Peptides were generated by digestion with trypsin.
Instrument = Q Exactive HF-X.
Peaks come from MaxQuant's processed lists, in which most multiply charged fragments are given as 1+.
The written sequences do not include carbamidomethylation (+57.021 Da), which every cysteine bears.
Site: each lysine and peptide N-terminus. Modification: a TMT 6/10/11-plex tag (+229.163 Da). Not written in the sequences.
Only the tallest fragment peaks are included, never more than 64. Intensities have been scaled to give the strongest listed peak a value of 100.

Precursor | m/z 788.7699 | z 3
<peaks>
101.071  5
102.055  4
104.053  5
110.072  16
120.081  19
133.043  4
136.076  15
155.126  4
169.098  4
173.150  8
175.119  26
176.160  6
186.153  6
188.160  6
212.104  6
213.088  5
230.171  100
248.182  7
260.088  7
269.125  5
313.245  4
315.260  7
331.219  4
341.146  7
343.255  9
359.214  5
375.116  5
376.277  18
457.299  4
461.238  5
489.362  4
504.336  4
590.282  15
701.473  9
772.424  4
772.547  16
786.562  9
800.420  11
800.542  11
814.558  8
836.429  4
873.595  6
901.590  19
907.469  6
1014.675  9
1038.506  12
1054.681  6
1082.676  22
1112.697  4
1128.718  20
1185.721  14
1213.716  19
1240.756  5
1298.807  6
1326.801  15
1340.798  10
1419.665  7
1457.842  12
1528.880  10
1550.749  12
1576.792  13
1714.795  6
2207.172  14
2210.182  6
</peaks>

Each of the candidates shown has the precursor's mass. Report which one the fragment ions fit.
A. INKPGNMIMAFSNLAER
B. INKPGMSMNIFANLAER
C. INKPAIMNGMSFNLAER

INKPGNMIMAFSNLAER, candidate A.

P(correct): 99%
Annotated peaks:
imm E 102.06
imm M 104.05
imm F 120.08
y1+ 175.12
tag ion 230.17
internal PGN 269.13
a1+ 315.26
b1+ 343.26
b2+ 457.30
a3+ 786.56
b3+ 814.56
y7+ 836.43
y8+ 907.47
y9+ 1038.51
a6+ 1054.68
b6+ 1082.68
a7+ 1185.72
b7+ 1213.72
a8+ 1298.81
b8+ 1326.80
b9+ 1457.84
b10+ 1528.88
y14+ 1550.75